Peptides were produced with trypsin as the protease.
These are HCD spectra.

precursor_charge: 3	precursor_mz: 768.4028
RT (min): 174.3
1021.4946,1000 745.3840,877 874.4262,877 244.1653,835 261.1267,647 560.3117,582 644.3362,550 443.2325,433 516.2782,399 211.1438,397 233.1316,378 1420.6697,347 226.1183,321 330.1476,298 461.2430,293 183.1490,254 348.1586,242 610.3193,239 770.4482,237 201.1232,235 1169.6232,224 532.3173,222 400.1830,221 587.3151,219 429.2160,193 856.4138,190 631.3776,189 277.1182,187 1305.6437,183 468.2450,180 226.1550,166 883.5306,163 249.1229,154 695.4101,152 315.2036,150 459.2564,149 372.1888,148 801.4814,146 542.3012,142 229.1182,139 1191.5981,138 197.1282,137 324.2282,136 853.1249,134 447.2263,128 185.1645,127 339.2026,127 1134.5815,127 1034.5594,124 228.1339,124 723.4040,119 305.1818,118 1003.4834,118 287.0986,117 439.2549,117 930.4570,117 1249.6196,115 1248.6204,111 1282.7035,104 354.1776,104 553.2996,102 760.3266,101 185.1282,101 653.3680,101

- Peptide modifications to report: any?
  Yes, this peptide has oxidation on M1 and deamidation on N9.

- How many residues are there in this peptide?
  It contains 24 residues.

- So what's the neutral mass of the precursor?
  Computed: 2302.187 Da. Method: (m/z − 1.00728) × 3.

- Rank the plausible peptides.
  M[+15.9949]LSIVPLLN[+0.9840]GGGLFETGAGGSAPK, high, 99%

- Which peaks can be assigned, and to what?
    183.15 internal-PL-CO
  197.13 b2-CH4SO
  201.12 internal-LS
  211.14 internal-PL
  226.16 y2-H2O
  228.13 internal-GGL
  229.12 internal-LN[+0.9840]
  233.13 a2
  244.17 y2
  249.12 internal-FE-CO
  261.13 b2
  277.12 internal-FE
  287.10 internal-N[+0.9840]GGG
  315.20 y3
  324.23 internal-PLL
  330.15 b3-H2O
  348.16 b3
  439.25 internal-PLLN[+0.9840]
  443.23 b4-H2O
  447.23 internal-GLFE
  459.26 y5
  461.24 b4
  516.28 y6
  532.32 a5
  542.30 b5-H2O
  553.30 internal-PLLN[+0.9840]GG
  560.31 b5
  587.32 y7
  644.34 y8
  745.38 y9
  770.45 b7
  856.41 y10-H2O
  874.43 y10
  883.53 b8
  1003.48 y11-H2O
  1021.49 y11
  1134.58 y12
  1169.62 b12
  1191.60 y13
  1248.62 y14
  1249.62 y14 isotope
  1282.70 b13
  1305.64 y15
  1420.67 y16

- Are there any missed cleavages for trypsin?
  None present.